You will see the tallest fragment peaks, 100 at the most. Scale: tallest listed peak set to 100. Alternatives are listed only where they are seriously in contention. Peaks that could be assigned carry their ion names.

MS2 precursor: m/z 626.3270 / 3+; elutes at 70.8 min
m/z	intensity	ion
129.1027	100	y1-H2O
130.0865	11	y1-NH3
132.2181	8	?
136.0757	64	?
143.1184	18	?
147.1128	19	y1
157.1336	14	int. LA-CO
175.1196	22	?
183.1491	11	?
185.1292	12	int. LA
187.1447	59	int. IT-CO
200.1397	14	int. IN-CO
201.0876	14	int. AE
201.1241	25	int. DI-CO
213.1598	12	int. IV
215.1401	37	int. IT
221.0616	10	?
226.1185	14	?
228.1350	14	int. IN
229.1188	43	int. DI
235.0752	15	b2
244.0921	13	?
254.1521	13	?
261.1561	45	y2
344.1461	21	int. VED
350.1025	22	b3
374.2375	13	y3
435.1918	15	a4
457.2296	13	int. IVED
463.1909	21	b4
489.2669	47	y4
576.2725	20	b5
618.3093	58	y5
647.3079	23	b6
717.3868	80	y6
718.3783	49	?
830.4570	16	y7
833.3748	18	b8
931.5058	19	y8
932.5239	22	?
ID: M[Oxidation]SDILAEGITIVEDINK (very high)
Mods: oxidation on M1 | Calculated monoisotopic mass: 1875.9499 Da | Error: +4.9 ppm | Explained intensity: 77% | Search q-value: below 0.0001 | Observed mass: 1875.959 Da

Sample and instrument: Taxon: Mus musculus. Experimental condition: strain: GAN-KP gastric cancer cells; material: extracellular vesicles from conditioned medium. The protease used was trypsin. MS/MS acquired on Q Exactive.